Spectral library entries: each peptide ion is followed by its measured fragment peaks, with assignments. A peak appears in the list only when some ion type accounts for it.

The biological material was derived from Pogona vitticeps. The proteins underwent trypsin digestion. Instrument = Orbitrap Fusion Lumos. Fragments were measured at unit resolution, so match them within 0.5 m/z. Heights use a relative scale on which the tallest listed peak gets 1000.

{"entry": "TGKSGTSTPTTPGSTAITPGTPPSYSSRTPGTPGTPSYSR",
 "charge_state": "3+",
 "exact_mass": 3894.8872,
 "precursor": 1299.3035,
 "peaks": [
  {"moz": 1589.0, "rel": 1000, "ann": "y32²⁺"},
  {"moz": 1439.4, "rel": 645, "ann": "y29²⁺"},
  {"moz": 1125.8, "rel": 330, "ann": "y22²⁺"},
  {"moz": 998.3, "rel": 277, "ann": "y19²⁺"},
  {"moz": 1293.2, "rel": 228, "ann": "p-H2O³⁺"},
  {"moz": 1176.3, "rel": 157, "ann": "y23²⁺"},
  {"moz": 1805.6, "rel": 155, "ann": "y37²⁺"},
  {"moz": 1639.6, "rel": 151, "ann": "y33²⁺"},
  {"moz": 1682.5, "rel": 147, "ann": "y34²⁺"},
  {"moz": 1761.9, "rel": 101, "ann": "y36²⁺"},
  {"moz": 1489.9, "rel": 97, "ann": "y30²⁺"},
  {"moz": 720.4, "rel": 93, "ann": "b8"},
  {"moz": 1019.5, "rel": 67, "ann": "b11"},
  {"moz": 1246.9, "rel": 61, "ann": "y38³⁺"},
  {"moz": 702.4, "rel": 51, "ann": "b8-H2O"},
  {"moz": 1646.9, "rel": 47, "ann": "b18"},
  {"moz": 1318.9, "rel": 41, "ann": "y26²⁺"},
  {"moz": 1901.9, "rel": 40, "ann": "b21"},
  {"moz": 1545.8, "rel": 40, "ann": "b17"},
  {"moz": 1733.6, "rel": 39, "ann": "y35²⁺"},
  {"moz": 1119.6, "rel": 35, "ann": "y11"},
  {"moz": 1628.8, "rel": 32, "ann": "b18-H2O"},
  {"moz": 949.7, "rel": 28, "ann": "y18²⁺"},
  {"moz": 864.4, "rel": 26, "ann": "y8"},
  {"moz": 1001.5, "rel": 25, "ann": "b11-H2O"},
  {"moz": 1674.0, "rel": 25, "ann": "y34-H2O²⁺"},
  {"moz": 1220.5, "rel": 21, "ann": "y12"},
  {"moz": 374.3, "rel": 20, "ann": "b4"},
  {"moz": 619.4, "rel": 18, "ann": "b7"},
  {"moz": 532.3, "rel": 17, "ann": "b6"}
]}
How sure: 99%